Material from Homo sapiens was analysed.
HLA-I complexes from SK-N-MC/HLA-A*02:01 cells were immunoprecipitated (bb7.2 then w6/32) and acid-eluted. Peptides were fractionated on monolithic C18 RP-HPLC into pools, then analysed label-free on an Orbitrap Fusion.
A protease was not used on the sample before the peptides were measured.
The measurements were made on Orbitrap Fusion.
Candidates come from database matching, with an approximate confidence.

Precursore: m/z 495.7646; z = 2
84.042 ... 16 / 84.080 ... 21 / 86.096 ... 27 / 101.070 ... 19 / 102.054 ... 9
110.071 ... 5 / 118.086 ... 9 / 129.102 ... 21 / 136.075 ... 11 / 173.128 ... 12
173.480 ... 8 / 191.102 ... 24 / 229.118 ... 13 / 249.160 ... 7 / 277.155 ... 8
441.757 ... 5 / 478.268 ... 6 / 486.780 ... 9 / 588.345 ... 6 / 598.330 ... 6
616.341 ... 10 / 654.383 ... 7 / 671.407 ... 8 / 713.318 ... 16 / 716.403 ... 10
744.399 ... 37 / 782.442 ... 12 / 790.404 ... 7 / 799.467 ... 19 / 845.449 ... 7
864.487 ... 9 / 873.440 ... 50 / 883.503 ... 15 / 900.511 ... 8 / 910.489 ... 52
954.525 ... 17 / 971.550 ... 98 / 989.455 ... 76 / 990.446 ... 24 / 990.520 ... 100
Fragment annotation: y1 at 118.09 | y7 at 790.40 | b6 at 616.34 | b7 at 744.40 | b8 at 873.44 | y2-H2O at 229.12 | b6-H2O at 598.33 | a2 at 173.13 | a6 at 588.35 | a7 at 716.40 | a8 at 845.45 | p at 990.52 | Imm-L/I at 86.10 | Imm-Q at 101.07 | Imm-E at 102.05
Likeliest peptide: SLRTGTQEV - confident
Formula: C40H71N13O16
Calculated monoisotopic mass: 989.5142 Da
Precursor error: +0.5 ppm
Matched intensity: 39%
Backbone bonds with an ion: 4 of 8
Organism: Homo sapiens
Residues whose order the peaks leave open: S1-L2, R3-T6